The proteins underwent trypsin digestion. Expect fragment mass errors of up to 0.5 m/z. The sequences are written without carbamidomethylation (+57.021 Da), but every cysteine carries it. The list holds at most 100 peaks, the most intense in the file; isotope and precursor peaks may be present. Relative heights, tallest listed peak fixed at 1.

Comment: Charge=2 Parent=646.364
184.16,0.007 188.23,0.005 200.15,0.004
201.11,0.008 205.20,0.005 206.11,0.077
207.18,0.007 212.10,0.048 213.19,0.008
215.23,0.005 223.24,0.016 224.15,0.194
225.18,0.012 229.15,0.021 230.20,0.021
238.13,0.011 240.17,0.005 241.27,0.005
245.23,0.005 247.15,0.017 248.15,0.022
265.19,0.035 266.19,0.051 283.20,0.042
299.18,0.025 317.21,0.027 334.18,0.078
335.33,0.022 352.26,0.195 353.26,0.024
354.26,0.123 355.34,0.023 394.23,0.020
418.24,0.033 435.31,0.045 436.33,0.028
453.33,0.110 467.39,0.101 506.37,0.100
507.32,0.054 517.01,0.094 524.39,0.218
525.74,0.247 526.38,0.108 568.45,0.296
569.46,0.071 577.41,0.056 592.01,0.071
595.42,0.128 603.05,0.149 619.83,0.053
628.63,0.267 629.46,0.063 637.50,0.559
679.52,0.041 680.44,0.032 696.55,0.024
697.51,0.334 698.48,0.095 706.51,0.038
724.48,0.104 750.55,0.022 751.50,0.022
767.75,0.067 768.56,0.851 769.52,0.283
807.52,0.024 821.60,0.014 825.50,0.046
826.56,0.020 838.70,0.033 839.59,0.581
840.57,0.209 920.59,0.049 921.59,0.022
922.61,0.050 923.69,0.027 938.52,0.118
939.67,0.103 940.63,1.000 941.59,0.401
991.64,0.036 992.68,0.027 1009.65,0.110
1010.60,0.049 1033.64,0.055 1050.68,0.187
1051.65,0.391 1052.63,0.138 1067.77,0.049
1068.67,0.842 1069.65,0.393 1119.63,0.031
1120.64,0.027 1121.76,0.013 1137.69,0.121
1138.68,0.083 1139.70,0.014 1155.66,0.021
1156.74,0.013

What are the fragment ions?
224.15 = b2, 265.19 = y2-H2O, 266.19 = y2-NH3, 283.20 = y2, 334.18 = b3-H2O, 352.26 = b3, 353.26 = b3 isotope, 354.26 = y3, 355.34 = y3 isotope, 435.31 = b4-H2O, 453.33 = b4, 467.39 = y4, 506.37 = b5-H2O, 524.39 = b5, 568.45 = y5, 569.46 = y5 isotope, 577.41 = b6-H2O, 595.42 = b6, 603.05 = y11^2+, 637.50 = parent-H2O^2+, 679.52 = y6-H2O, 697.51 = y6, 698.48 = y6 isotope, 706.51 = b7-H2O, 724.48 = b7, 750.55 = y7-H2O, 751.50 = y7-NH3, 768.56 = y7, 769.52 = y7 isotope, 807.52 = b8-H2O, 825.50 = b8, 826.56 = b8 isotope, 839.59 = y8, 840.57 = y8 isotope, 920.59 = b9-H2O, 922.61 = y9-H2O, 923.69 = y9-H2O isotope, 938.52 = b9, 940.63 = y9, 941.59 = y9 isotope, 991.64 = b10-H2O, 1009.65 = b10, 1010.60 = b10 isotope, 1050.68 = y10-H2O, 1051.65 = y10-NH3, 1052.63 = y10-NH3 isotope, 1068.67 = y10, 1069.65 = y10 isotope, 1119.63 = b11-H2O, 1137.69 = b11, 1138.68 = b11 isotope

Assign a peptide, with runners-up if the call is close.
SK[+8.0142]QTAAETLAQK[+8.0142]
Reliability: 0.99
Other candidates: none found

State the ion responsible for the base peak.
m/z 940.63 = y9; the last 9 residues (TAAETLAQK), charge 1+.

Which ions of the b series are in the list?
b2, b3, b4, b5, b6, b7, b8, b9, b10 and b11.

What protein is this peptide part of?
Pyruvate dehydrogenase E1 component subunit alpha (pdhA, P60089), residues 213 to 224.

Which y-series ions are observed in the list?
y2, y3, y4, y5, y6, y7, y8, y9, y10 and y11.